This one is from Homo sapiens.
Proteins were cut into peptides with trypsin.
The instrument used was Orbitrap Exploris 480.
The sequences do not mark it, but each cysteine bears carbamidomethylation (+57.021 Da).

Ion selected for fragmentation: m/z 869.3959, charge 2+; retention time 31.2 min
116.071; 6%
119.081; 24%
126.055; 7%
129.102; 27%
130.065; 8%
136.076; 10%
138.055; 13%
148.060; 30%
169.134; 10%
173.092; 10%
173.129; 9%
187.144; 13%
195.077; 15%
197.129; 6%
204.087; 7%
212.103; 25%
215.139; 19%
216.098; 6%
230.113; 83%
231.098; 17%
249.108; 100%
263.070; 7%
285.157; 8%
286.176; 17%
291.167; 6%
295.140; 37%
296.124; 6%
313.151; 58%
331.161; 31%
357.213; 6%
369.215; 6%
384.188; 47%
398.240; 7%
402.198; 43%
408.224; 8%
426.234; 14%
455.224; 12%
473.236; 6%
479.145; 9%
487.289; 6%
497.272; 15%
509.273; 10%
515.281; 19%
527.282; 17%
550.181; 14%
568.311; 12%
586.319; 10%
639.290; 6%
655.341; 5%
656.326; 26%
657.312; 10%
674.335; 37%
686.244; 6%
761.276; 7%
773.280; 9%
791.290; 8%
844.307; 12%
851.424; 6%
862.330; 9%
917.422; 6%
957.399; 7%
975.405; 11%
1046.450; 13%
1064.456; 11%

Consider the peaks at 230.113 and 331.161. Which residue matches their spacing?
Peak-to-peak difference 101.048; matches threonine (T), residue mass 101.048.

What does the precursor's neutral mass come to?
The value is 1736.777 Da, the product of (m/z − 1.00728) and 2.

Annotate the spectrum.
[(148.060, "y1"), (173.092, "internal TA"), (187.144, "internal TL-CO"), (197.129, "internal TL-H2O"), (212.103, "b2-H2O"), (215.139, "internal TL"), (216.098, "internal NT"), (230.113, "b2"), (231.098, "y2-H2O"), (249.108, "y2"), (263.070, "internal DM[+15.9949]"), (286.176, "internal TAI"), (313.151, "b3-H2O"), (331.161, "b3"), (357.213, "internal TAIA"), (384.188, "b4-H2O"), (402.198, "b4"), (426.234, "internal PNTL"), (479.145, "internal SEDM[+15.9949]"), (487.289, "a5"), (497.272, "b5-H2O"), (515.281, "b5"), (527.282, "internal PNTLT"), (568.311, "b6-H2O"), (586.319, "b6"), (655.341, "b7-H2O"), (656.326, "b7-NH3"), (657.312, "y6-NH3"), (674.335, "y6"), (917.422, "b9"), (1046.450, "b10-H2O"), (1064.456, "b10")]

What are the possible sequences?
TQTAIASEDM[+15.9949]PNTLTE
ID confidence: confident, 99%